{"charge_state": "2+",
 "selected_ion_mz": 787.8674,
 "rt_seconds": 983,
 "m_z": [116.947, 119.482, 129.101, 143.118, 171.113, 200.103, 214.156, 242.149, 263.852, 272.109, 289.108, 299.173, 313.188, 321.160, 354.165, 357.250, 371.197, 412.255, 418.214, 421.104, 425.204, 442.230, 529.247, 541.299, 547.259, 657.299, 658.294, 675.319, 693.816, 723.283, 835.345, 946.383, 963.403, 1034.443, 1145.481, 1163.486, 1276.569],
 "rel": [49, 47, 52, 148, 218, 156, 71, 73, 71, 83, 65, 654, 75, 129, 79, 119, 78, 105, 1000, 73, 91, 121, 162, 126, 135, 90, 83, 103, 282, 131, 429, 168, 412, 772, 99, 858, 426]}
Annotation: y1-H2O at 129.101, a2 at 143.118, b2 at 171.113, int(AQ) at 200.103, int(QL-CO) at 214.156, int(QL) at 242.149, int(PC(+71.04)) at 272.109, b3 at 299.173, int(AQL) at 313.188, y2 at 321.160, b4 at 412.255, y3 at 418.214, int(AQLE) at 442.230, y4-H2O at 529.247, b5 at 541.299, y4 at 547.259, y5-H2O at 657.299, y5-NH3 at 658.294, y5 at 675.319, y11-H2O++ at 693.816, y6 at 835.345, y7-NH3 at 946.383, y7 at 963.403, y8 at 1034.443, y9-H2O at 1145.481, y9 at 1163.486, y10 at 1276.569
Top candidate: VAQLEAQC(+57.02)QEPC(+71.04)K
Estimated confidence: 75%
Close rivals: none close

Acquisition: The sample derives from Homo sapiens. The digest was prepared with trypsin. The mass spectrometer used was LTQ Orbitrap, with HCD as the fragmentation method.